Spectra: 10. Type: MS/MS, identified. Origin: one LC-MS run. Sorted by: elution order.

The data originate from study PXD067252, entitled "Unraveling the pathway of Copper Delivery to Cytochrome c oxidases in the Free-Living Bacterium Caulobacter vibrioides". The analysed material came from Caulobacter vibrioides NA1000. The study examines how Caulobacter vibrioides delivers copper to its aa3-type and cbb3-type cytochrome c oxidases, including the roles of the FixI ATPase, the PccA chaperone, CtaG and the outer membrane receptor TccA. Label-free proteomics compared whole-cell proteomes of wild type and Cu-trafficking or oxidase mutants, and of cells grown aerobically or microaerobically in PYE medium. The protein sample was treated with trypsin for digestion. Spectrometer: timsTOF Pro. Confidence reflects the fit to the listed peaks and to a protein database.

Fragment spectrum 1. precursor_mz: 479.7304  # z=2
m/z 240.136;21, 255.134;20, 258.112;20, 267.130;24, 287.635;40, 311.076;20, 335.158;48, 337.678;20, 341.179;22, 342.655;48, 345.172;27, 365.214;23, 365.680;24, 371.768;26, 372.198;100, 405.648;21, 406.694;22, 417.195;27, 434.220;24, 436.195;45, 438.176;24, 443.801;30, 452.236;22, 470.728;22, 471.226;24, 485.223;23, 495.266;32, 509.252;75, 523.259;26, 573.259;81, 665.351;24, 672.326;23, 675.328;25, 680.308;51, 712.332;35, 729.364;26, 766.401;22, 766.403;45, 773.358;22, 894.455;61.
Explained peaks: y4 = 436.195 | y5 = 573.259 | y6 = 672.326 | b6 = 523.259 | y4-CH4SO = 372.198 | y7-CH4SO = 665.351 | y7-NH3 = 712.332 | y8-CH4SO = 766.401 | y8-H2O^2+ = 406.694 | a6 = 495.266 | parent-H2O^2+ = 470.728 | parent-H2O^2+ isotope = 471.226
What it could be:
#1 AGTGVHGM[Oxidation]GR (prob. 0.90)
Modifications: oxidation on M8 | Elemental formula: C37H63N15O13S | Error: +1.2 ppm | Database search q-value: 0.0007

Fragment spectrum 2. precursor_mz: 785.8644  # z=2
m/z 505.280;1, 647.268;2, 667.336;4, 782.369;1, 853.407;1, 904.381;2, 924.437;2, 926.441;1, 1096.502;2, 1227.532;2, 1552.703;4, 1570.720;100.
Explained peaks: y5 = 667.336 | y6 = 782.369 | y7 = 853.407 | y8 = 924.437 | y10 = 1096.502 | y11 = 1227.532 | b9 = 904.381 | parent = 1570.720
What it could be:
#1 KSQMGDAADYSEIR (prob. 0.90)
Modifications: none | Elemental formula: C64H103N19O25S | Error: +3.1 ppm | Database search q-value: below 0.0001

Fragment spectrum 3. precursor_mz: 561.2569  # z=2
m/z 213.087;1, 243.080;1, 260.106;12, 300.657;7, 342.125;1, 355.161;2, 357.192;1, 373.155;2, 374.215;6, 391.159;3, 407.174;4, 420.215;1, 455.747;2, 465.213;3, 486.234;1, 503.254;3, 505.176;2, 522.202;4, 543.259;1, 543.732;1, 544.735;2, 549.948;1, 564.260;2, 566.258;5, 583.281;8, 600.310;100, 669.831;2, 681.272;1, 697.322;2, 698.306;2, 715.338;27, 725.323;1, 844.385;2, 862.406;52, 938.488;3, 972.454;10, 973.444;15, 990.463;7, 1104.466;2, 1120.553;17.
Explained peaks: y3 = 374.215 | y4 = 503.254 | y5 = 600.310 | y5^2+ = 300.657 | y6 = 715.338 | y7 = 862.406 | y8 = 990.463 | b2 = 260.106 | b3 = 407.174 | b4 = 522.202 | y3-NH3 = 357.192 | y4-NH3 = 486.234 | y5-NH3 = 583.281 | y6-H2O = 697.322 | y6-NH3 = 698.306 | y8-H2O = 972.454 | y8-NH3 = 973.444 | b2-NH3 = 243.080 | b4-NH3 = 505.176 | internal DP = 213.087 | internal PEQ = 355.161 | internal QFD = 391.159
What it could be:
#1 MQFDPEQAR (prob. 0.99)
Modifications: none | Elemental formula: C47H72N14O16S | Error: +1.9 ppm | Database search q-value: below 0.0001

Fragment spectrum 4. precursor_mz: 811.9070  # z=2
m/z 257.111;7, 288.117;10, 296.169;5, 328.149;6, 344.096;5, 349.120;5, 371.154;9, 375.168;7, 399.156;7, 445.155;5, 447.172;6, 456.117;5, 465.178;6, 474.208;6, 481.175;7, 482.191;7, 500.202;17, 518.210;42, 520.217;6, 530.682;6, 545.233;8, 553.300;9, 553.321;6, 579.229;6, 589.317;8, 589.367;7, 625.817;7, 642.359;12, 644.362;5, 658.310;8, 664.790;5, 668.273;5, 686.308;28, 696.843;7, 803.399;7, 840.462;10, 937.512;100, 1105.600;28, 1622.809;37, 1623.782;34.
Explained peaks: y6 = 642.359 | y8 = 840.462 | y9 = 937.512 | y11 = 1105.600 | y11^2+ = 553.300 | b4 = 447.172 | b5 = 518.210 | b7 = 686.308 | b5-H2O = 500.202 | a7 = 658.310 | parent-NH3^2+ = 803.399 | parent = 1622.809 | internal TDA = 288.117
What it could be:
#1 TETDAPAPPTPVEAAR (prob. 0.90)
Modifications: none | Elemental formula: C69H111N19O26 | Error: +2.9 ppm | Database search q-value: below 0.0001

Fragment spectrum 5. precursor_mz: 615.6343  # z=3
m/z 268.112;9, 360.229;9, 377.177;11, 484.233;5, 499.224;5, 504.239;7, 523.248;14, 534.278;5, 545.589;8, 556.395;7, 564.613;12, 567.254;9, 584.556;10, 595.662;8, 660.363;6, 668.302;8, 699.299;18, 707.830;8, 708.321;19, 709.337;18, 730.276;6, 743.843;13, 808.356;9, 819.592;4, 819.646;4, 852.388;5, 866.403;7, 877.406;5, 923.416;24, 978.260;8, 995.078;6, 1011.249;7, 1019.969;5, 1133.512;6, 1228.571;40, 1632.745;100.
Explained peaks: y8 = 852.388 | y9 = 923.416 | y12 = 1228.571 | y14^2+ = 707.830 | y16 = 1632.745 | y17^2+ = 866.403 | b3 = 360.229 | y14-NH3^2+ = 699.299 | y16-NH3^2+ = 808.356
What it could be:
#1 LVFAGEPAHAANANGYDK (prob. 0.90)
Modifications: none | Elemental formula: C82H121N23O26 | Error: -2.3 ppm | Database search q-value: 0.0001

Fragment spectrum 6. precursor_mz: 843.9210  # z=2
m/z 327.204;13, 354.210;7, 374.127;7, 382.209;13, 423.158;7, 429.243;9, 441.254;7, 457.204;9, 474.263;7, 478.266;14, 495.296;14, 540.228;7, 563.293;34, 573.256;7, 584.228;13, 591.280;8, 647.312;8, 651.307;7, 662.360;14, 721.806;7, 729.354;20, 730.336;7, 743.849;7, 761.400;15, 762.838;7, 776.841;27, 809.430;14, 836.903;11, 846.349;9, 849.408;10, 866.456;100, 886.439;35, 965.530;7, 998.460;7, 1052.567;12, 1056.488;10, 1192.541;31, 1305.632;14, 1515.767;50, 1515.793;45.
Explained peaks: y6 = 647.312 | y11 = 1192.541 | y12 = 1305.632 | y14 = 1515.767 | b4 = 382.209 | b5 = 495.296 | b5-NH3 = 478.266
What it could be:
#1 GNPLLTDSELTNAEGR (prob. 0.90)
Modifications: none | Elemental formula: C69H115N21O28 | Error: +3.2 ppm | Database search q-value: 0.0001

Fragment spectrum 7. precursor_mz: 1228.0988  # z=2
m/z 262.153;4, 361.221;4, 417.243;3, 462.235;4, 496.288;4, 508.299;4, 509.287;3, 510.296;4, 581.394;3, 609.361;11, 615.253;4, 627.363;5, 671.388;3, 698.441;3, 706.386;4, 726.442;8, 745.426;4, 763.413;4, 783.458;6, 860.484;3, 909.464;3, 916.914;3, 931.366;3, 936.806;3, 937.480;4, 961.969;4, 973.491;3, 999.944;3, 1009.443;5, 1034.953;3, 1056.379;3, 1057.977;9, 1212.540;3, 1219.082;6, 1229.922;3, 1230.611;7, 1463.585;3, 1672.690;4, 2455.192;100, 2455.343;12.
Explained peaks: y2 = 262.153 | y3 = 361.221 | y6 = 706.386 | y7 = 763.413 | b6 = 627.363 | b7 = 726.442 | b8 = 783.458 | b5-H2O = 510.296 | b6-H2O = 609.361 | parent-H2O^2+ = 1219.082 | parent = 2455.192
What it could be:
#1 EIIATVVGNQM[Oxidation]VNM[Oxidation]C[Carbamidomethyl]GPTFVSR (prob. 0.90)
Modifications: oxidation on M11, oxidation on M14 and carbamidomethylation on C15 | Elemental formula: C103H171N29O34S3 | Error: +5.1 ppm | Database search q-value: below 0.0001

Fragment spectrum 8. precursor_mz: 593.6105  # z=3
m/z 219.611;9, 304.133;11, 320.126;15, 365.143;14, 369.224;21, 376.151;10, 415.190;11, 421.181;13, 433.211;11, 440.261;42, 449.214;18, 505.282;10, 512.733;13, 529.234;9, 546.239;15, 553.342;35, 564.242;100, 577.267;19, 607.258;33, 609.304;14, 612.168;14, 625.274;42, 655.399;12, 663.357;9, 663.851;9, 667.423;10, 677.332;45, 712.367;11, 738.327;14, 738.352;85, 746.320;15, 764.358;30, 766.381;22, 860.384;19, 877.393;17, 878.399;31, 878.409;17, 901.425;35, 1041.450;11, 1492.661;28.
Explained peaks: y5 = 449.214 | y6 = 564.242 | y7 = 677.332 | y8 = 764.358 | y9 = 878.399 | y10 = 1041.450 | b5 = 625.274 | b6 = 738.352 | b7 = 901.425 | y6-H2O = 546.239 | y9-H2O = 860.384 | b4-H2O = 421.181 | b5-H2O = 607.258 | b5-H2O^2+ = 304.133 | internal YNS = 365.143
What it could be:
#1 HDVSWLYNSLDGMGGK (prob. 0.90)
Modifications: none | Elemental formula: C78H115N21O25S | Error: +0.2 ppm | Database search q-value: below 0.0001

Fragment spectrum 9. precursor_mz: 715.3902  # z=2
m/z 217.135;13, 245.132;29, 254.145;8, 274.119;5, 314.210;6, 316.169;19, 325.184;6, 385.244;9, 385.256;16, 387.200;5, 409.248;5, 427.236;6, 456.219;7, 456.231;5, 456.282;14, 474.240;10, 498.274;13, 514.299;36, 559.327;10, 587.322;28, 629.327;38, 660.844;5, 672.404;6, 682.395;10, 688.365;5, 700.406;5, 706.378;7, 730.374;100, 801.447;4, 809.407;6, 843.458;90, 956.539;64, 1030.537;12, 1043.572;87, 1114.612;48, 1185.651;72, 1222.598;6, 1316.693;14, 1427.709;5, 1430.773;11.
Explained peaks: y3 = 385.256 | y4 = 514.299 | y5 = 629.327 | y6 = 730.374 | y7 = 843.458 | y8 = 956.539 | y9 = 1043.572 | y10 = 1114.612 | y11 = 1185.651 | y12 = 1316.693 | b2 = 245.132 | b3 = 316.169 | b5 = 474.240 | b6 = 587.322 | b7 = 700.406 | b8 = 801.447 | b5-H2O = 456.231 | b7-H2O = 682.395 | a2 = 217.135 | a6 = 559.327 | parent-H2O^2+ = 706.378 | internal SLL = 314.210 | internal ASLL = 385.244
What it could be:
#1 LMAASLLTDEPLR (prob. 0.99)
Modifications: none | Elemental formula: C62H108N16O20S | Error: +0.8 ppm | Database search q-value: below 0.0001

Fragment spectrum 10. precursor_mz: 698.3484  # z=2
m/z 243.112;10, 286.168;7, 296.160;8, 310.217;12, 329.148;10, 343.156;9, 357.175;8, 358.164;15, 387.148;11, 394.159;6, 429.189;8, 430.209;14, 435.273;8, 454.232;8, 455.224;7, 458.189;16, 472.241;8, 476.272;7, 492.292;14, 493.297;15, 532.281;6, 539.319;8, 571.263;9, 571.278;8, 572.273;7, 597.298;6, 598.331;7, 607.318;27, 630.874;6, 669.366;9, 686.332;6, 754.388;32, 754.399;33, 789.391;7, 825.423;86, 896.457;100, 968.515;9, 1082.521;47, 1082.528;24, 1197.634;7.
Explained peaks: y3 = 435.273 | y4 = 492.292 | y5 = 607.318 | y6 = 754.388 | y7 = 825.423 | y8 = 896.457 | y10 = 1082.528 | b6 = 571.278 | b3-H2O = 296.160 | internal DAAA = 329.148
What it could be:
#1 AEIDAAAFDGLFR (prob. 0.99)
Modifications: none | Elemental formula: C63H94N16O20 | Error: -0.6 ppm | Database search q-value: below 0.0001